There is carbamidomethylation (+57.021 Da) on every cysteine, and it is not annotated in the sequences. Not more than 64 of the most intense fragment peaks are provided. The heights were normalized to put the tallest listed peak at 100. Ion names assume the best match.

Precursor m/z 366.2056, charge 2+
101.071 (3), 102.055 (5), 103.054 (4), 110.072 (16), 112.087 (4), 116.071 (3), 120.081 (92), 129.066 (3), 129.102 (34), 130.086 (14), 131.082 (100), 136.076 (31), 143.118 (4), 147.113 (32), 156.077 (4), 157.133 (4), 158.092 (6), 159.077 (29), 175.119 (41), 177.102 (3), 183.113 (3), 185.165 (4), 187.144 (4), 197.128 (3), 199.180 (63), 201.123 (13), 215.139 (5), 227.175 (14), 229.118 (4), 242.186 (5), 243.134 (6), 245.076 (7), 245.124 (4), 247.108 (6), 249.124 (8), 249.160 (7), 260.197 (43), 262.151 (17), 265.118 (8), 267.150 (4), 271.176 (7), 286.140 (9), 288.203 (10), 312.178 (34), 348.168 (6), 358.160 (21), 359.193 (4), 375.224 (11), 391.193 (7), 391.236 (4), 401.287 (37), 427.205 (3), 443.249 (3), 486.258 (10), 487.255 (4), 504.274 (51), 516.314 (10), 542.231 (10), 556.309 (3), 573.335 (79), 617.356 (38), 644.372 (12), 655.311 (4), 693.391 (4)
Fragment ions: immonium R-NH3 (112.087), a2 (131.082), y1-NH3 (158.092), b2 (159.077), y1 (175.119), y2-NH3 (271.176), internal GDL (286.140), y2 (288.203), y3 (401.287), y4 (516.314), y5-NH3 (556.309), y5 (573.335), y6 (644.372)
ID: SAGDLLR
Probability: 0.99
Runners-up: none
Mods: none
Formula: C30H54N10O11
Precursor mass error: -1.0 ppm
From protein: Uridylate kinase (URA6, P15700)
Organism: Saccharomyces cerevisiae
Specificity: one end was not made by the enzyme

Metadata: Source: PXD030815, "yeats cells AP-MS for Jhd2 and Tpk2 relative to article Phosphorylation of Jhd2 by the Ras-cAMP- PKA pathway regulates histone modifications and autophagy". The sample comes from Saccharomyces cerevisiae. The study asks how glucose availability, via the Ras-cAMP-PKA pathway, regulates histone H3K4 trimethylation through phosphorylation of the demethylase Jhd2 by the PKA subunit Tpk2. Affinity purification-mass spectrometry of tagged Jhd2 and Tpk2 from yeast was used to find interacting proteins and to map Jhd2 phosphorylation sites (S321, S340). Conditions of this sample: material: affinity-purified protein complexes from cell lysate; medium: YPD rich medium; time: grown to OD600 1.0; extract: anti-FLAG or IgG bead affinity purification, on-bead trypsin digest. Enzymatic digestion was performed using trypsin. Fragment spectra were generated by HCD and measured on Q Exactive HF.